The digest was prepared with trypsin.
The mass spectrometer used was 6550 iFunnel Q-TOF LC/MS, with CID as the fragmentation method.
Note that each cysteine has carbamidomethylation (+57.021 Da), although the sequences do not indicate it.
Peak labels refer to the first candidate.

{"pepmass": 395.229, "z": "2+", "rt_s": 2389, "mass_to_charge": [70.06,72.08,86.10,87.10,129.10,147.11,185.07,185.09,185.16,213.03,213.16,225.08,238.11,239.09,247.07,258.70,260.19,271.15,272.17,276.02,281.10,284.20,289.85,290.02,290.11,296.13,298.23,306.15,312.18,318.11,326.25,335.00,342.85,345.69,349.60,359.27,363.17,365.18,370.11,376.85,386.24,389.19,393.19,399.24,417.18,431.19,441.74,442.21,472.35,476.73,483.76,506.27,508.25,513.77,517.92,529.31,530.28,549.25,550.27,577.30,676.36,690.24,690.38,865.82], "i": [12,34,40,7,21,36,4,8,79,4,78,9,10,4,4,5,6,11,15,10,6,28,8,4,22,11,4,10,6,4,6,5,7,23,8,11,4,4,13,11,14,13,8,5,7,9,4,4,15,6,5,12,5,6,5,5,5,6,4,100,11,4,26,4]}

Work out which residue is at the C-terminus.
Residue: lysine (K).

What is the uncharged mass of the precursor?
788.443 Da = 2 × (m/z − 1.00728).

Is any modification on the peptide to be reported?
No, none to report.

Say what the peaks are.
mz,ion
72.08,immonium V
86.10,immonium L/I
87.10,immonium L/I 13C
129.10,y1-18
147.11,y1
185.16,a2
213.16,b2
247.07,int(MD)
284.20,b3
345.69,y6^2
393.19,y3
431.19,int(ALMD)
506.27,y4
577.30,y5
690.38,y6

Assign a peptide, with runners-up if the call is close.
  VLALMDK | probable, 95%

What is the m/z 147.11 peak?
The signal at m/z 147.11 corresponds to y1, namely the last residue (K), charge 1+.